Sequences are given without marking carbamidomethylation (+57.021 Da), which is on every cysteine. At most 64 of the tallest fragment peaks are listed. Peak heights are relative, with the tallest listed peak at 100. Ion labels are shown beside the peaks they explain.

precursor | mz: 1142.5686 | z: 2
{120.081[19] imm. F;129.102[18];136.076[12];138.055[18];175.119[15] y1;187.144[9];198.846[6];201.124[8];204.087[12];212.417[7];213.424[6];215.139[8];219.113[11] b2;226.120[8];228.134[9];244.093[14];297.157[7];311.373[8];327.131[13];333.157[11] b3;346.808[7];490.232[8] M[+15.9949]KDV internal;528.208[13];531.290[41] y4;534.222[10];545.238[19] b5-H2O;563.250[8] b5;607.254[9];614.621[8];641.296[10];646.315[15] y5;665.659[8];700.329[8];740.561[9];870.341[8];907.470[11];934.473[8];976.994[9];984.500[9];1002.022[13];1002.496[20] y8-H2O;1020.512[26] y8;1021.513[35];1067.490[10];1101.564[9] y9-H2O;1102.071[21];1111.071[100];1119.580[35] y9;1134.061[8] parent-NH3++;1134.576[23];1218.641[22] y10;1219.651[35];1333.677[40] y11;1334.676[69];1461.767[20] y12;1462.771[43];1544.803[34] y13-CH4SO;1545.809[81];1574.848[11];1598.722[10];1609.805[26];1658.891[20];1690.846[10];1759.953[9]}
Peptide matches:
1. FANETIM[+15.9949]KDVVNFLDNLER (confidence 99%)
Molecular formula: C100H158N26O33S; Theoretical neutral mass: 2283.1205 Da; Share of listed intensity explained: 31%; Backbone bonds with an ion: 11 of 18; Measured neutral mass: 2283.123 Da

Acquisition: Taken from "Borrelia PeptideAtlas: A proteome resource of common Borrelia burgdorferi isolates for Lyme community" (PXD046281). Sample origin: Borreliella burgdorferi. The sample: run type: fraction series; strain: B31-5A4; extract: total proteome, high pH reversed-phase fractionation; fraction: fraction 5.